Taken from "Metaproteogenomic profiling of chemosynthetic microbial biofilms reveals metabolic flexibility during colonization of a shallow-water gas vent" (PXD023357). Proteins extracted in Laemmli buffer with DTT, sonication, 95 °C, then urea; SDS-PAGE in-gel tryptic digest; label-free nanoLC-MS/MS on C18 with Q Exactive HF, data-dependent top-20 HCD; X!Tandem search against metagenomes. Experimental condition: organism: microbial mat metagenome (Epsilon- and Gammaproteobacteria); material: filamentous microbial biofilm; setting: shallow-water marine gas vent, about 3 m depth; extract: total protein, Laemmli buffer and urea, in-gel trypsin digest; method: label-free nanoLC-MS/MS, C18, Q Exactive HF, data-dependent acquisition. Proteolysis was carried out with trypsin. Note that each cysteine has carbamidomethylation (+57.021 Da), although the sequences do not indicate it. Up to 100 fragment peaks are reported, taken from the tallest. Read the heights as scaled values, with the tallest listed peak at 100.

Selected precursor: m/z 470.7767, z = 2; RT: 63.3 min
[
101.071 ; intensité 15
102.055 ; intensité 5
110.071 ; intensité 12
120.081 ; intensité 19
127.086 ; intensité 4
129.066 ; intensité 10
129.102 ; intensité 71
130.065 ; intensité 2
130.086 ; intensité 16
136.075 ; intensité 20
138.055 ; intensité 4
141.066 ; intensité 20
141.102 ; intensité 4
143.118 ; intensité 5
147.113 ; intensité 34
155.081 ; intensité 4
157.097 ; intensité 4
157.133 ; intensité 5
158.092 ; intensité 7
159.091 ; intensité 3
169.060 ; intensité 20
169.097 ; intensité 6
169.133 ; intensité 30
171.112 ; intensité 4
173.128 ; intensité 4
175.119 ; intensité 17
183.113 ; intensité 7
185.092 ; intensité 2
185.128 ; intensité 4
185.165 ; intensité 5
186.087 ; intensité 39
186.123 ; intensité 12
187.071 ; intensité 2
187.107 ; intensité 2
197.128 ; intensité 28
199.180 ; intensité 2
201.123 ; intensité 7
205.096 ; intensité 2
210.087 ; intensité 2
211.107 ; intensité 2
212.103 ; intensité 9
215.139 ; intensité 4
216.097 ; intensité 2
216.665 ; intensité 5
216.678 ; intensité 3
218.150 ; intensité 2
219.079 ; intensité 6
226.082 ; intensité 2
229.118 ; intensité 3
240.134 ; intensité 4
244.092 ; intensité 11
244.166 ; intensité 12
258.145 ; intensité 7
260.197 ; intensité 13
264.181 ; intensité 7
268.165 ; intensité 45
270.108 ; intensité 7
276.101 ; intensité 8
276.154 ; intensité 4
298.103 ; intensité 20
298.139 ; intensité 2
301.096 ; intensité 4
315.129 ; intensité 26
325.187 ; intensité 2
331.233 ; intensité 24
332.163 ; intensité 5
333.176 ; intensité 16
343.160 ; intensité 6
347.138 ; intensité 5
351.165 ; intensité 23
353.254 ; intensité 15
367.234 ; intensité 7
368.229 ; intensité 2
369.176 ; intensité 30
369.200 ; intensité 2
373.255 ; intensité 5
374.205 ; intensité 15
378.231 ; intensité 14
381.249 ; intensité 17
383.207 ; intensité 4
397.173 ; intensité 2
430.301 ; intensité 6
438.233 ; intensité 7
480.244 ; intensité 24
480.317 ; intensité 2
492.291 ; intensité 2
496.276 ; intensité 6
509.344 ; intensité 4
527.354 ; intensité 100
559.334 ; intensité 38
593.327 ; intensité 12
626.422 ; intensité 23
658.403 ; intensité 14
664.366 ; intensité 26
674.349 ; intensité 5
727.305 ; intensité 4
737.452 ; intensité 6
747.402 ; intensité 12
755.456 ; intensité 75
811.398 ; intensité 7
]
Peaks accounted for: 147.113 = y1, 260.197 = y2, 331.233 = y3, 430.301 = y4, 527.354 = y5, 264.181 = y5²⁺, 626.422 = y6, 186.087 = b2, 315.129 = b3, 129.102 = y1-H2O, 130.086 = y1-NH3, 737.452 = y7-H2O, 169.060 = b2-NH3, 298.103 = b3-NH3, 397.173 = b4-NH3, 158.092 = a2, 268.165 = int(PVA), 343.160 = int(NEV), 367.234 = int(VPVA), 381.249 = int(PVAI), 102.055 = Imm-E
Candidate sequences:
- ANEVPVAIK (confident)
PTMs: none
Chemical formula: C42H73N11O13
Theoretical neutral mass: 939.5389 Da
Share of listed intensity explained: 40%
Backbone bonds with an ion: 7 of 8
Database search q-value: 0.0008